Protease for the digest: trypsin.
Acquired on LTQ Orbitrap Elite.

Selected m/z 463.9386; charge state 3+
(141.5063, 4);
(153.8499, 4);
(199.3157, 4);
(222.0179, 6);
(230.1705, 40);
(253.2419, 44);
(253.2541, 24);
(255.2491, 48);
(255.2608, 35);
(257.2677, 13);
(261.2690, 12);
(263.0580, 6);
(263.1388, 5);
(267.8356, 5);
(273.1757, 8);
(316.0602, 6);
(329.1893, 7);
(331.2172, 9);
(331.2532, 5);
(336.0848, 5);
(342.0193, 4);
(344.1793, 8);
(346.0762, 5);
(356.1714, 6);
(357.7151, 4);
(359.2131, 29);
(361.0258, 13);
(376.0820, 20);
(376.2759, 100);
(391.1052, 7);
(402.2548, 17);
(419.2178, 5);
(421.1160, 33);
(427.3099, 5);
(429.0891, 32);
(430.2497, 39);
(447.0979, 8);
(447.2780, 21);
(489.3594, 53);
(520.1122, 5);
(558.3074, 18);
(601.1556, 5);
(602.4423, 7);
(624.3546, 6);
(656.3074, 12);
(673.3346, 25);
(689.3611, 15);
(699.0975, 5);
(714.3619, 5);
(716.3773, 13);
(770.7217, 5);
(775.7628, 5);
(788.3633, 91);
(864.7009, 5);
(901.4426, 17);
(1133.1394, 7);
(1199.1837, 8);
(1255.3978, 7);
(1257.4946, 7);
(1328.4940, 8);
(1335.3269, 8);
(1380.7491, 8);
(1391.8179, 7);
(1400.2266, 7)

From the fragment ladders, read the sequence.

The neutral mass is 1388.794 Da for the 3+ precursor at m/z 463.9386.

We read the y series from the C-terminus, starting from water plus a proton (19.018):
y1 376.2759: +357.2581 = K(+229.16)
y2 489.3594: +113.0835 = L/I
y3 602.4423: +113.0829 = L/I
From the last y ion to the intact peptide (MH+): 787.36 = a stretch of undetermined residues

b ions: N-terminus first, starting mass one proton (1.007):
b1 359.2131: +358.2058 = E with the terminal +229.16
b2 430.2497: +71.0366 = A
b3 558.3074: +128.0577 = Q
b4 673.3346: +115.0272 = D
b5 788.3633: +115.0287 = D
b6 901.4426: +113.0793 = L/I
Whole peptide (MH+, less water) minus the last b ion: 470.35 = a gap that may be K(+229.16) + L/I (this step gives no order)

Match: (tmt)-EAQDDLIK(tmt), calculated mass 1388.792 Da. These steps cannot tell L from I.

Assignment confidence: 99%
Peak labels:
mz,ion
230.1705,tag ion
331.2172,a1+
359.2131,b1+
376.2759,y1+
402.2548,a2+
430.2497,b2+
489.3594,y2+
558.3074,b3+
602.4423,y3+
656.3074,b4-NH3+
673.3346,b4+
788.3633,b5+
901.4426,b6+